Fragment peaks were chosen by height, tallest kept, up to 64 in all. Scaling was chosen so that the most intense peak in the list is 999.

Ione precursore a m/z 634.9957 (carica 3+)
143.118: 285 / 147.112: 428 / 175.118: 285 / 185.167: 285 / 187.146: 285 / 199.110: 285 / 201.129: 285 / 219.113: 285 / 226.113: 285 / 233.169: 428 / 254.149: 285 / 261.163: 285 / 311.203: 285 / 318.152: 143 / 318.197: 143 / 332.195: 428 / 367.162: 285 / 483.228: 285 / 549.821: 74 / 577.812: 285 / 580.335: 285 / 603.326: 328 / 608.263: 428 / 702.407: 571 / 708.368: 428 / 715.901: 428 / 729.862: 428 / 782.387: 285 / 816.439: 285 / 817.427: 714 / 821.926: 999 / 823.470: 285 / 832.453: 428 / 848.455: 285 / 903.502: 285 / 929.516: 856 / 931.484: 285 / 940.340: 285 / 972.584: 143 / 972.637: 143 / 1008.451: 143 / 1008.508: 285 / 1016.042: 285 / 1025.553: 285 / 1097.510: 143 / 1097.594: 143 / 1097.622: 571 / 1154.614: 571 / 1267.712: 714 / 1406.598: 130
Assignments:
* 175.118 = y1 +R
* 848.455 = y8
* 729.862 = y13^2+
* 821.926 = y15^2+ +AI
* 261.163 = b2 +LF
* 1154.614 = b10
* 577.812 = b10^2+
* 1267.712 = b11 +L
* 233.169 = a2
Possible peptides:
1) LFAIAELHC(cam)VLGTSESR	90%
Calculated monoisotopic mass: 1901.9669 Da | Precursor error: -0.9 ppm | Share of listed intensity explained: 25% | Observed mass: 1901.965 Da | Residues the ladder does not order: L1-F2, A3-I4, A5-C9, G12-S16

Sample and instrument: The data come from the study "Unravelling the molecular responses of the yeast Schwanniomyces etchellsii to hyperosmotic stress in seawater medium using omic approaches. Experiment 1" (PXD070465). Conditions of this sample: organism: Schwanniomyces etchellsii; strain: CECT 11406; material: yeast cells. Digestion enzyme: trypsin. Spectrometer: TripleTOF 6600+.